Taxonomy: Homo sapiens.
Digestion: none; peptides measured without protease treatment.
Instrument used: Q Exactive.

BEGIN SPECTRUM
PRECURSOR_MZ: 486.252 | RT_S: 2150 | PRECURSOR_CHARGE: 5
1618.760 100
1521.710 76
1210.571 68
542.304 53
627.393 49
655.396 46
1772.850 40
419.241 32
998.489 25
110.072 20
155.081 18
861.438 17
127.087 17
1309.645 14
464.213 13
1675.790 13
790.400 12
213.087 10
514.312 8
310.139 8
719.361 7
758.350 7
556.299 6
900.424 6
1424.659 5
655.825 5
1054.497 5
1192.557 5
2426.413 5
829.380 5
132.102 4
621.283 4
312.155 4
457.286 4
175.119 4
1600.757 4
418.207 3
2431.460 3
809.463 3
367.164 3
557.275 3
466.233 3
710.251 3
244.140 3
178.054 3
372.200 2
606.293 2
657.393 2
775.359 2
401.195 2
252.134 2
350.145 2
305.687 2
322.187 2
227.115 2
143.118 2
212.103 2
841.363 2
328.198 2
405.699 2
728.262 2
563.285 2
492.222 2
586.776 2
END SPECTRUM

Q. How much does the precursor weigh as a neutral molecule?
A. 2426.224 Da, the result of (m/z minus 1.00728) times 5.

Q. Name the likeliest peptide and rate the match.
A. SRQLGLPGPPDVPDHAAYHPFR
Estimated probability: 0.99
Alternative assignments: none in contention

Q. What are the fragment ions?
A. 110.07 is immonium H; 127.09 is internal-PG-CO; 155.08 is internal-PG; 175.12 is y1+; 213.09 is internal-PD; 227.12 is b2-NH3+; 244.14 is b2+; 252.13 is internal-PGP; 310.14 is internal-PPD; 312.16 is internal-PDV; 322.19 is y2+; 328.20 is b6++; 350.15 is internal-PDH; 372.20 is b3+; 419.24 is y3+; 464.21 is internal-PGPPD; 492.22 is internal-PDHAA; 514.31 is a5+; 542.30 is b5+; 556.30 is y4+; 563.29 is internal-PGPPDV; 621.28 is internal-PPDVPD; 719.36 is y5+; 790.40 is y6+; 809.46 is b8+; 861.44 is y7+; 998.49 is y8+; 1192.56 is y10-H2O+; 1210.57 is y10+; 1309.65 is y11+; 1424.66 is y12+; 1600.76 is y14-H2O+; 1675.79 is y15+; 1772.85 is y16+

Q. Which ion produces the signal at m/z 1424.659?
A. m/z: 1424.659 | Ion: y12+ | Description: the last 12 residues (DVPDHAAYHPFR), charge 1+

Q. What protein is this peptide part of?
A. Inter-alpha-trypsin inhibitor heavy chain H4 (ITIH4, Q14624), residues 667 to 688.

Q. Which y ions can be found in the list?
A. y1, y2, y3, y4, y5, y6, y7, y8, y10, y11, y12, y15 and y16.